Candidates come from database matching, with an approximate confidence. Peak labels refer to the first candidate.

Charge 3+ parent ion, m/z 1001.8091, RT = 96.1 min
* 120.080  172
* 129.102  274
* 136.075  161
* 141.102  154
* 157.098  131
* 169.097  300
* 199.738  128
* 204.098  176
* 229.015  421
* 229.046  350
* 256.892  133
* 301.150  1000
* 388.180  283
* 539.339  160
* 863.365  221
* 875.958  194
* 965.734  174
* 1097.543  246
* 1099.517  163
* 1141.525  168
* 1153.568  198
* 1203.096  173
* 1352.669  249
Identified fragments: 204.098: y2 +AN, 301.150: y3 +P, 388.180: y4 +S, 863.365: b8, 1153.568: b21++, 1352.669: y12-NH3, 141.102: internal-PA-CO, 169.097: internal-PA, 120.080: imm F, 136.075: imm Y
Hits:
1. KM[Oxidation]DATANDVPSPYEVRGFPTIYFSPAN: toss-up

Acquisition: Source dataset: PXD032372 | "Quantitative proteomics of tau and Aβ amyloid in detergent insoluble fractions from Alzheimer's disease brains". The sample is from Homo sapiens. Conditions of this sample: material: frontal cortex; clinical group: Alzheimer's disease. Protein cleavage by Lys-N. MS/MS on Orbitrap Eclipse, fragmentation by HCD.